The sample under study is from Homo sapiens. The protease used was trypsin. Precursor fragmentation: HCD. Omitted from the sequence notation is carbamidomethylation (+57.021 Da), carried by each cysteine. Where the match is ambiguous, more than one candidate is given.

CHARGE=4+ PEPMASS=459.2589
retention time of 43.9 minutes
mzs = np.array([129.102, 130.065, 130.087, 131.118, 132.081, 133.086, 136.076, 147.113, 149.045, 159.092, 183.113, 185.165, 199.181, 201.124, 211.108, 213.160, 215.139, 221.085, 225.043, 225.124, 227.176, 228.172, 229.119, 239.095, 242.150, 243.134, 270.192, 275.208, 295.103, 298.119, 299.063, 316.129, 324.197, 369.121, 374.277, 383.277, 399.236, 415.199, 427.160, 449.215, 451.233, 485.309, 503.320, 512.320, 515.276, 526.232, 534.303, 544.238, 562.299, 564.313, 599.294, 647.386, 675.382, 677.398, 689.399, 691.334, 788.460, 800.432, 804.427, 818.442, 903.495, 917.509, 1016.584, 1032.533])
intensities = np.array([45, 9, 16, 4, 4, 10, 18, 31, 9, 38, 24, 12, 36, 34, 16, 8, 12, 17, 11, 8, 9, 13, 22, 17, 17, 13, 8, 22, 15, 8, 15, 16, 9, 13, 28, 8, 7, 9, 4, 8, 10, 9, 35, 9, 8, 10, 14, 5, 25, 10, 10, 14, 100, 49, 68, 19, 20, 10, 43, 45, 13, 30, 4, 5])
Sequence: ILREYLEVEWEVKK
Match confidence: near certain, 99%
Mods: none; Precursor error: +1.6 ppm; Cleavages seen: 12 of 13; Source protein: Sentrin-specific protease 6 (SENP6, Q9GZR1); Organism: Homo sapiens; Neutral mass: 1833.006 Da; Order not shown by the fragments: none
Fragment ions: 129.102 -> y1-18, 130.087 -> y1-17, 136.076 -> immonium Y, 147.113 -> y1, 159.092 -> immonium W, 199.181 -> a2, 201.124 -> int(EV-28), 211.108 -> int(EV-18), 215.139 -> int(LE-28), 225.124 -> int(LE-18), 227.176 -> b2, 228.172 -> int(VK), 229.119 -> int(EV), 243.134 -> int(LE), 270.192 -> int(LR), 275.208 -> y2, 298.119 -> int(EW-18), 316.129 -> int(EW), 374.277 -> y3, 383.277 -> b3, 399.236 -> int(LRE), 415.199 -> int(VEW), 449.215 -> int(REY), 485.309 -> y4-18, 503.320 -> y4, 512.320 -> b4, 544.238 -> int(EVEW), 562.299 -> int(LREY), 564.313 -> b9-18(2+), 647.386 -> a5, 675.382 -> b5, 689.399 -> y5, 788.460 -> b6, 800.432 -> y6-18, 804.427 -> y12(2+), 818.442 -> y6, 917.509 -> b7, 1016.584 -> b8